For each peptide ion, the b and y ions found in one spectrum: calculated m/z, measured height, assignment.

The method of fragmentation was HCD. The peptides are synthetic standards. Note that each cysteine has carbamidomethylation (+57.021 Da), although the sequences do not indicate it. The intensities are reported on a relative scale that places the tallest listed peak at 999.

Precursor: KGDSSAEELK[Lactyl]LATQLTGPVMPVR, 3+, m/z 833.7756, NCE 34
175.119 173 (y1+); 186.124 33 (b2+); 274.187 11 (y2+); 301.151 64 (b3+)
349.705 62 (y6++); 371.240 318 (y3+); 388.183 11 (b4+); 475.215 20 (b5+)
502.281 147 (y4+); 546.252 39 (b6+); 559.272 180 (b10++); 601.349 44 (y5+)
615.814 75 (b11++); 651.333 52 (b12++); 675.294 67 (b7+); 698.402 407 (y6+)
701.857 60 (b13++); 755.423 765 (y7+); 804.337 153 (b8+); 822.428 55 (b15++)
856.471 999 (y8+); 917.421 320 (b9+); 969.555 450 (y9+); 1097.614 199 (y10+)
1117.537 503 (b10+); 1198.661 207 (y11+); 1230.621 215 (b11+); 1269.698 149 (y12+)
1301.658 125 (b12+); 1382.782 41 (y13+); 1402.706 48 (b13+); 1530.765 35 (b14+)

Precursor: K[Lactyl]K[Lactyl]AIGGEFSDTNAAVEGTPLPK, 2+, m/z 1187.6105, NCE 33
147.113 64 (y1+); 244.166 525 (y2+); 357.250 33 (y3+); 401.239 611 (b2+)
454.302 308 (y4+); 472.277 999 (b3+); 555.350 57 (y5+); 585.361 140 (b4+)
612.372 184 (y6+); 741.414 160 (y7+); 840.483 94 (y8+); 911.520 92 (y9+)
982.557 74 (y10+); 1096.600 83 (y11+); 1197.647 89 (y12+); 1312.674 89 (y13+)
1399.706 160 (y14+); 1546.775 116 (y15+); 1732.839 75 (y17+); 1789.860 171 (y18+)
1973.981 65 (y20+)

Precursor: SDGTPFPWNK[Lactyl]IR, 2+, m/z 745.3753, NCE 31
175.119 335 (y1+); 203.066 220 (b2+); 260.088 256 (b3+); 288.203 71 (y2+)
361.135 176 (b4+); 443.251 640 (y6++); 458.188 6 (b5+); 488.319 71 (y3+)
516.785 26 (y7++); 565.311 153 (y8++); 602.362 130 (y4+); 605.257 10 (b6+)
702.309 16 (b7+); 788.441 101 (y5+); 885.494 999 (y6+); 1032.562 163 (y7+)
1129.615 945 (y8+); 1230.663 16 (y9+); 1287.684 10 (y10+); 1315.632 7 (b11+)

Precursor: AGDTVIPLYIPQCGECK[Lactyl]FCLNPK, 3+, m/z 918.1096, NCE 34
129.066 54 (b2+); 147.113 222 (y1+); 244.093 147 (b3+); 244.166 999 (y2+)
345.140 309 (b4+); 358.208 445 (y3+); 444.209 771 (b5+); 471.293 159 (y4+)
557.293 329 (b6+); 767.430 135 (b8+); 930.493 151 (b9+); 1043.577 111 (b10+)